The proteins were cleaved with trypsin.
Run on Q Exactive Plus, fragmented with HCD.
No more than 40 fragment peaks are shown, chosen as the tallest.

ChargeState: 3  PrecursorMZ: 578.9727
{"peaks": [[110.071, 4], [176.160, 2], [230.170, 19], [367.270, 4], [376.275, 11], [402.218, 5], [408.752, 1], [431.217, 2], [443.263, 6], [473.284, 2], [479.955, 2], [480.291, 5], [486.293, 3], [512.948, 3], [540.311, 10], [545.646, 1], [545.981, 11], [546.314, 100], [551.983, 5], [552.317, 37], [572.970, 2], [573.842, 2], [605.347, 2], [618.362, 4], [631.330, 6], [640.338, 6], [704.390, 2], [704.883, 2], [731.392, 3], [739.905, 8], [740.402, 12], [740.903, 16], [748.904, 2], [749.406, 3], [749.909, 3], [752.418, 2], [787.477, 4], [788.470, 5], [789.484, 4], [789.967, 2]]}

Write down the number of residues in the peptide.
Residues: 9.

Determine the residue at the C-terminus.
Lysine (K).

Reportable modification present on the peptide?
Yes. Modification(s): a TMT 6/10/11-plex tag on the N-terminus, a TMT 6/10/11-plex tag on K3, phosphorylation on S5 and a TMT 6/10/11-plex tag on K9.

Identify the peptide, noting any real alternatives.
[TMT6plex]-GDK[TMT6plex]GS[Phospho]FNDK[TMT6plex]
Confidence: firm
Competing matches: n/a

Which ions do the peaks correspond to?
{"tag ion": 230.17, "y1": 376.28, "b2": 402.22, "b4 2+": 408.75, "b5-H3PO4 2+": 443.26, "p-H3PO4 3+": 546.31, "p-H2O 3+": 572.97, "y3": 605.35, "y7-H3PO4 2+": 618.36, "b8-H3PO4 2+": 631.33, "y4": 752.42}

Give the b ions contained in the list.
b2 and b4.